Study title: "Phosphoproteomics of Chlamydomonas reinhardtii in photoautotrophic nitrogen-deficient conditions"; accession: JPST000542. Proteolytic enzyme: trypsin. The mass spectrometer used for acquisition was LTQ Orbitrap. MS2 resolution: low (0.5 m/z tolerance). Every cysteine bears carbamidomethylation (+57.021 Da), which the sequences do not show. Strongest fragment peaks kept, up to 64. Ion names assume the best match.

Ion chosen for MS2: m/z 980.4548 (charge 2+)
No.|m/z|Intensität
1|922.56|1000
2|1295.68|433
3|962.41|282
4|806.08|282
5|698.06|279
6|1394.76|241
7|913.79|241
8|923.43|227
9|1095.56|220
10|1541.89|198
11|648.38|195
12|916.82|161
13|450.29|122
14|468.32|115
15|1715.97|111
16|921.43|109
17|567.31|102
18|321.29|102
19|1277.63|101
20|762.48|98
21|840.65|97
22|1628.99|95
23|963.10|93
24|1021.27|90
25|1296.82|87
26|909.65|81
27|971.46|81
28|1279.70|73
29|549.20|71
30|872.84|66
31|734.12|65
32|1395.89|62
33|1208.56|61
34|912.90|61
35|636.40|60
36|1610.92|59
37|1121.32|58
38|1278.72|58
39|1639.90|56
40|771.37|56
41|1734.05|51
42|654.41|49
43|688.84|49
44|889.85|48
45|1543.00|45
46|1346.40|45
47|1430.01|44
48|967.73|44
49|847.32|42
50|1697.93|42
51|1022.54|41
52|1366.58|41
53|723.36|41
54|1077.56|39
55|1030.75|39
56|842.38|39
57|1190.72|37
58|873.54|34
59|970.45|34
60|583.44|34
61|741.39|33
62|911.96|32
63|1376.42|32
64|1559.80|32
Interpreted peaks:
- y3 +SSK, 321.29
- y4 +F, 468.32
- y5 +V, 567.31
- y7 +SS, 741.39
- y8 +T, 842.38
- y10 +RP, 1095.56
- y12 +SL, 1295.68
- y13 +V, 1394.76
- y14++ +E, 762.48
- y15 +S, 1610.92
- y15++, 806.08
- b15, 1639.90
- y4-H2O, 450.29
- y6-H2O, 636.40
- y7-H2O, 723.36
- y9-H2O, 921.43
- y9-NH3, 922.56
- y10-H2O, 1077.56
- y11-H2O, 1190.72
- y12-H2O, 1277.63
- y16-H3PO4++, 840.65
- b5-NH3, 549.20
- b7-H2O, 734.12
- b8-H2O, 847.32
- b15-H3PO4, 1541.89
- b15-H3PO4++, 771.37
- y12++ or b13-H3PO4++, 648.38
- y13++ or b14-H3PO4++, 698.06
- prec-H2O++, 971.46
- y12 isotope, 1296.82
- y13 isotope, 1395.89
- b15-H3PO4 isotope, 1543.00
Sequences that fit: {"[Gln->pyro-Glu]-QAS[Phospho]SEVSLRPTSSVFSSK": "95%", "[Gln->pyro-Glu]-QASS[Phospho]EVSLRPTSSVFSSK": "5%"}
The site of the modification is ambiguous.
Molecular formula: C80H131N22O33P; Calculated monoisotopic mass: 1958.8987 Da